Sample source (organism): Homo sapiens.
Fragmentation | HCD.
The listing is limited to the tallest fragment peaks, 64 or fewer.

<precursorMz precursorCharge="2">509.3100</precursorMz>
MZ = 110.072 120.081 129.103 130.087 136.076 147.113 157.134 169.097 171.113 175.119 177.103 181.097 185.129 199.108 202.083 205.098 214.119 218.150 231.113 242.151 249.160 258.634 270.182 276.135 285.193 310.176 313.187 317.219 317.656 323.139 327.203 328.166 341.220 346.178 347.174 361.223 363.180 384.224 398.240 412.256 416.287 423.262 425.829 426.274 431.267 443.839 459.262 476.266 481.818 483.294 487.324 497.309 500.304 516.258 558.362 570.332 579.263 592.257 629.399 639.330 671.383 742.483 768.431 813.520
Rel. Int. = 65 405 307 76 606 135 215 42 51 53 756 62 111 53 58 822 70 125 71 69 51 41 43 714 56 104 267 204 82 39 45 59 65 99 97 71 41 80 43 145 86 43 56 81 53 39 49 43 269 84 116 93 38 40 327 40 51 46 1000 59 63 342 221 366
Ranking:
1) GFAIAAAVVAK: confident, 99%
PTMs: none
Calculated monoisotopic mass: 1016.6019 Da
Precursor mass error: +3.5 ppm
Matched intensity: 67%
Protein match: 2-hydroxyacyl-CoA lyase 1 (HACL1, Q9UJ83)
Protein positions: 431-441
Protein's organism: Homo sapiens
Measured neutral mass: 1016.605 Da
Stretches of unproven order: G1-F2
Fragment ions: 120.081 [immonium F], 129.103 [y1-H2O+], 130.087 [y1-NH3+], 147.113 [y1+], 157.134 [internal AI-CO], 171.113 [internal AV], 177.103 [a2+], 185.129 [internal AI], 205.098 [b2+], 214.119 [internal AAA], 218.150 [y2+], 242.151 [internal AAV], 270.182 [internal AVV], 276.135 [b3+], 313.187 [internal AAAV], 317.219 [y3+], 327.203 [internal AIAA], 341.220 [internal AAVV], 416.287 [y4+], 487.324 [y5+], 500.304 [prec-H2O++], 558.362 [y6+], 629.399 [y7+], 742.483 [y8+], 813.520 [y9+]